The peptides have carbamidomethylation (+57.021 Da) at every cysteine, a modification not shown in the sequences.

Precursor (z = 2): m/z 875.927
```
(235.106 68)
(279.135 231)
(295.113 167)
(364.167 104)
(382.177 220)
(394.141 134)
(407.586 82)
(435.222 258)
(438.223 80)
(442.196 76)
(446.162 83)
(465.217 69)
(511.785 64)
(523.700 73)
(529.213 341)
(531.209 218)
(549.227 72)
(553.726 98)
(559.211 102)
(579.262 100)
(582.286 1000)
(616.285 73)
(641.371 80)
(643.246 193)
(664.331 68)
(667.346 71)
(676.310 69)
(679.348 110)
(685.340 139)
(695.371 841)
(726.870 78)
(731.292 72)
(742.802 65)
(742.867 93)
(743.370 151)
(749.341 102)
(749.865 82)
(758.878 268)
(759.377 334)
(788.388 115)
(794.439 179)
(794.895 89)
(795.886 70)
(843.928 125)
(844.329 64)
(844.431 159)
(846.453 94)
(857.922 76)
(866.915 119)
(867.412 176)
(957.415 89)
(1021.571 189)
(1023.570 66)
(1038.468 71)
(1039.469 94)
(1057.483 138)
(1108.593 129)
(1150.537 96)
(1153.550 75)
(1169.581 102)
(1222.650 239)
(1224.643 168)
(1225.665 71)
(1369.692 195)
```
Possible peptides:
1) YAFM[+15.9949]GGSNLVIFNSSK [firm, 99%]
Chemical formula: C79H119N19O24S
Monoisotopic mass: 1749.8396 Da
Cleavages seen: 10 of 15
Source protein: Extracellular solute-binding protein family 1 (Cthe_1020, A3DE73)
Organism: Acetivibrio thermocellus
Ions assigned:
b2: 235.106
int. FM[+15.9949]: 295.113
b3-H2O: 364.167
b3: 382.177
y4: 435.222
b4-CH4SO: 465.217
b4: 529.213
y5: 582.286
b6: 643.246
y13++: 685.340
y6: 695.371
y14-H2O++: 749.865
y14++: 758.878
y14++ M+1: 759.377
y7: 794.439
precursor-CH4SO++: 843.928
b8: 844.329
precursor-CH4SO++ M+1: 844.431
precursor-H2O++: 866.915
precursor-NH3++: 867.412
b9: 957.415
y9: 1021.571
b10-H2O: 1038.468
b10-NH3: 1039.469
y10: 1108.593
b11: 1169.581
y12: 1222.650
y13: 1369.692

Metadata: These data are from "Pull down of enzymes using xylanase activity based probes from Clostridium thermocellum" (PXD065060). Organism: Acetivibrio thermocellus DSM 2360. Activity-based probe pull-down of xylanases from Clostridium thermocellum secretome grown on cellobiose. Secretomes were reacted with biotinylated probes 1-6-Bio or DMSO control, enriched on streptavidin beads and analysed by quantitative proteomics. Conditions of this sample: strain: DSM 2360; material: secretome; medium: MTC medium with cellobiose. Proteolysis: trypsin. Mass spectrometer: timsTOF HT.